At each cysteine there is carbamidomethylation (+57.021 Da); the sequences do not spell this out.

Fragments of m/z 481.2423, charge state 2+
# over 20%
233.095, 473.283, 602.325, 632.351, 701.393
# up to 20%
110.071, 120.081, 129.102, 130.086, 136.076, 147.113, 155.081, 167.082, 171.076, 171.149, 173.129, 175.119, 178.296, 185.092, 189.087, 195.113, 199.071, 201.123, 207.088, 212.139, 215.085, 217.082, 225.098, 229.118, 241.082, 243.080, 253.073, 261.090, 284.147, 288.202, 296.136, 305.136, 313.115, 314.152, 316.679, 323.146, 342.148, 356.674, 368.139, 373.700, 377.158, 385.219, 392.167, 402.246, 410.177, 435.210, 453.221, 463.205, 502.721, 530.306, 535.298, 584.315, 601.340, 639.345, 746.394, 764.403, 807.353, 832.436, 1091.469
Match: EMVEANLR, 0.99
Elemental formula: C39H68N12O14S | Error: +0.2 ppm | Backbone bonds with an ion: 7 of 7 | Measured neutral mass: 960.470 Da
Peak assignments: {"y5": 602.325, "y6": 701.393, "y4": 473.283, "a2": 233.095, "b2": 261.090, "y3": 402.246, "y1": 175.119, "y5-H2O": 584.315, "internal-VE": 229.118, "b3-H2O": 342.148, "b2-H2O": 243.080, "internal-VE-CO": 201.123, "y2": 288.202, "y7": 832.436, "y3-NH3": 385.219}

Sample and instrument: The enzyme used for digestion was trypsin. The spectra were recorded on Orbitrap Fusion Lumos. Peaks come from MaxQuant's processed lists, in which most multiply charged fragments are given as 1+.